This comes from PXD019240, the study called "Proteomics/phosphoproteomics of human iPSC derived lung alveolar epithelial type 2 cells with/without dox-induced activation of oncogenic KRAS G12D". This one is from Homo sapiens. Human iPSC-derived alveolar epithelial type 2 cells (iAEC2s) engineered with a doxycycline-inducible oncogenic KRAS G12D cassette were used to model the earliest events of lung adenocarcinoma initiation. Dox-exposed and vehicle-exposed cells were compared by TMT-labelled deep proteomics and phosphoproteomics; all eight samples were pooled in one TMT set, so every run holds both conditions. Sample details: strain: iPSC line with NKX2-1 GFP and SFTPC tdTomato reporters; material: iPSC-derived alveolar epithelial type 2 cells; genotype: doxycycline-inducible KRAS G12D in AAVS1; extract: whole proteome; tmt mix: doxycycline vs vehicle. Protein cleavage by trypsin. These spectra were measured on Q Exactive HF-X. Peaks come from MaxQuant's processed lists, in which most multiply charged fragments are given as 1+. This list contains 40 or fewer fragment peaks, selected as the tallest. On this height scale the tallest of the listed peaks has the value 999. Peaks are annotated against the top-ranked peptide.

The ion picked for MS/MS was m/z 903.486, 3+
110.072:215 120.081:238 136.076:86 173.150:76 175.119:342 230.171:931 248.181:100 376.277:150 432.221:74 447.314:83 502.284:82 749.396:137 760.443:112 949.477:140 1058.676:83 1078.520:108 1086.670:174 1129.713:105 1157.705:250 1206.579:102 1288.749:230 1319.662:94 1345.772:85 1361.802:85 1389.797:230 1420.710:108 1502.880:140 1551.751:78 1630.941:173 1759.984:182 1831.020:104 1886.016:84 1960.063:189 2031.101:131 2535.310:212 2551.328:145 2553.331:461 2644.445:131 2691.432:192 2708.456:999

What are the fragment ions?
175.12 is y1, 432.22 is y4, 749.40 is y7, 949.48 is y9, 1078.52 is y10, 1206.58 is y11, 1319.66 is y12, 1420.71 is y13, 1551.75 is y14, 502.28 is b3, 1086.67 is b6, 1157.71 is b7, 1288.75 is b8, 1389.80 is b9, 1502.88 is b10, 1630.94 is b11, 1759.98 is b12, 1831.02 is b13, 1960.06 is b14, 2031.10 is b15, 1058.68 is a6, 1129.71 is a7, 1361.80 is a9, 2708.46 is parent, 120.08 is F immonium, 230.17 is intact tag

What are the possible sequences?
- (tmt)-GTNLNK(tmt)AMTLQEAEAFVGAER, 99%